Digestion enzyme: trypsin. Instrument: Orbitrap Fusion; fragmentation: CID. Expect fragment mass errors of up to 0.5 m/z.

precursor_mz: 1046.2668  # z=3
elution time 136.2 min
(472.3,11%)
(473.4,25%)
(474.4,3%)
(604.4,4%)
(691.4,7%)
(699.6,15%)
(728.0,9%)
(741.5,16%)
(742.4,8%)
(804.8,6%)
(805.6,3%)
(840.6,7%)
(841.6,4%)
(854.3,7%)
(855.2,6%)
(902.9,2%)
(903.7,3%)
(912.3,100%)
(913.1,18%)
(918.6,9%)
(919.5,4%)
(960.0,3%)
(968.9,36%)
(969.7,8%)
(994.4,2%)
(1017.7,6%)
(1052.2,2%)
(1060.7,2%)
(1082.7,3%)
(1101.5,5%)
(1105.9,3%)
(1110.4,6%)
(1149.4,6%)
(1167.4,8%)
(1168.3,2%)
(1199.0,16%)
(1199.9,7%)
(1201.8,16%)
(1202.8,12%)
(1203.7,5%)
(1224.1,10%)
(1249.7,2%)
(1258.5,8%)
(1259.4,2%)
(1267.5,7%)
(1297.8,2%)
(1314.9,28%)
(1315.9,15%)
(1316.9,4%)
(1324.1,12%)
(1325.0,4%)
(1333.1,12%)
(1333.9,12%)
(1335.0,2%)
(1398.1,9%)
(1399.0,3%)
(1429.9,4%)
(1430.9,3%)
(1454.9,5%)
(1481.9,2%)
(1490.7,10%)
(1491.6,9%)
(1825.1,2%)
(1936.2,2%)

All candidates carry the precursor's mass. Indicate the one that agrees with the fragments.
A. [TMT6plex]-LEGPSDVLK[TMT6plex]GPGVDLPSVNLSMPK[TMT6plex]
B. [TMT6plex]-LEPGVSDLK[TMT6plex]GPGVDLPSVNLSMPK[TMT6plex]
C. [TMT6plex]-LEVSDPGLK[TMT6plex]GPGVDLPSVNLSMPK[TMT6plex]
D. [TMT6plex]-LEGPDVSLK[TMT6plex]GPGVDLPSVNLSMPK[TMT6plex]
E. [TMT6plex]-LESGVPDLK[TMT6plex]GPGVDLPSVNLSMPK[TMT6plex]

Choice D, [TMT6plex]-LEGPDVSLK[TMT6plex]GPGVDLPSVNLSMPK[TMT6plex]. In terms of matched b and y ions, the counts are 26 for A, 26 for B, 26 for C, 29 for D and 26 for E.

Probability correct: 0.99
Fragment annotation:
912.3 b14++
968.9 b15++
1314.9 y10
473.4 y2
1201.8 y9
1199.0 y19++
741.5 b5
699.6 b9++
1315.9 y10 isotope
1202.8 y9 isotope
1333.1 b22++ or y22++
472.3 b2
1224.1 b20++
728.0 b10++
918.6 y6
1398.1 y23++
742.4 b5 isotope
1258.5 b21-H2O++
1167.4 b19++
691.4 y4
840.6 b6
1267.5 b21++
1017.7 y7
1110.4 b18++
1149.4 y18++
1454.9 b10
919.5 y6 isotope
841.6 b6 isotope
604.4 y3
1429.9 y11
1430.9 y11 isotope
474.4 y2 isotope
1105.9 y17++
1936.2 b15
1297.8 y10-NH3
1060.7 b17++